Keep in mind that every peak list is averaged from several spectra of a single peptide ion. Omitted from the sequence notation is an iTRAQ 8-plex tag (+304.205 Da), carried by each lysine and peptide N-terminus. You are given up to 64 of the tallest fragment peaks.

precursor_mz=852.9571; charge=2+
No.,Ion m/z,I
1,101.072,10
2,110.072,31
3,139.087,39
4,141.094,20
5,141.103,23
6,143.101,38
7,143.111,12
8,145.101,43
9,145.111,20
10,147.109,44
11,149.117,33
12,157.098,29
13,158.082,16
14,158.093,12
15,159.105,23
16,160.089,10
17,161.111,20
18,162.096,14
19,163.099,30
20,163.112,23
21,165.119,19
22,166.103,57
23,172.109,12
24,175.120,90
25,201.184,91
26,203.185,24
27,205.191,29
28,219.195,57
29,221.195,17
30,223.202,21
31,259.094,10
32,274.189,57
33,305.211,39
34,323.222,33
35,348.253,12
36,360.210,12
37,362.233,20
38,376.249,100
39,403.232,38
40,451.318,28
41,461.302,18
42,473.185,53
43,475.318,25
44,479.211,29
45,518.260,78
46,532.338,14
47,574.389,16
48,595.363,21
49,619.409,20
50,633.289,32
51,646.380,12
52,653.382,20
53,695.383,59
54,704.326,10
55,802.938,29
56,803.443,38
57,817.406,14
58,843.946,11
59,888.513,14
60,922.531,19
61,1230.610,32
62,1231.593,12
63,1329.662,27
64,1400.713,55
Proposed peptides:
* AVGNLELAN(deam)DEVR | confident
Chemical formula: C65[13C]7H121N20[15N]O26
Protein match: Stringent starvation protein B (sspB, P0AFZ3)
Protein's organism: Escherichia coli
Peak annotations: 158.09 [y1-NH3], 175.12 [y1], 274.19 [y2], 305.21 [whole tag], 348.25 [a1], 376.25 [b1], 403.23 [y3], 475.32 [b2], 518.26 [y4], 532.34 [b3], 633.29 [y5], 646.38 [b4], 704.33 [y6], 817.41 [y7], 843.95 [parent-H2O(2+)], 888.51 [b6], 1230.61 [y11], 1231.59 [y11 M+1], 1329.66 [y12]

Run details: The specimen is from Escherichia coli. Tandem mass spectra were obtained by HCD.